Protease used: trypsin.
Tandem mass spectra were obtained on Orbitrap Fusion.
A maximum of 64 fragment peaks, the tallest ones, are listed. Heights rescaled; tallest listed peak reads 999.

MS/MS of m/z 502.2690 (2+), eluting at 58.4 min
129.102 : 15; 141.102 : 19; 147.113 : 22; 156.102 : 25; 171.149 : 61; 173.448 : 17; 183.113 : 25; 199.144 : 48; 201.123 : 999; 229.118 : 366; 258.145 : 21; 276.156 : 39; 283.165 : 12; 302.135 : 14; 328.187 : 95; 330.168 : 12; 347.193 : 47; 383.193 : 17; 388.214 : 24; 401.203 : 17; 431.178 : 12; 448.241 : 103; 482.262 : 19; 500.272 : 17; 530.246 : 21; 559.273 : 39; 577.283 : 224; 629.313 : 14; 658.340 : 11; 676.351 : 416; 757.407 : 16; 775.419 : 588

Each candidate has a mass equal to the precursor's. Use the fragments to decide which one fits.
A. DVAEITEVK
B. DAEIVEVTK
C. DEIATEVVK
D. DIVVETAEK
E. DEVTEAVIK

D, DIVVETAEK. The counts of b and y ions that match are 2 for A, 1 for B, 2 for C, 10 for D and 1 for E.

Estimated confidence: secure, 99%
Labelled peaks: 129.10 = y1-H2O; 147.11 = y1; 171.15 = int VV-CO; 199.14 = int VV; 201.12 = a2; 229.12 = b2; 258.15 = y2-H2O; 276.16 = y2; 302.14 = int ETA; 328.19 = b3; 330.17 = y3-NH3; 347.19 = y3; 388.21 = y7^2; 401.20 = int VETA; 431.18 = int ETAE; 448.24 = y4; 559.27 = y5-H2O; 577.28 = y5; 658.34 = y6-H2O; 676.35 = y6; 757.41 = y7-H2O; 775.42 = y7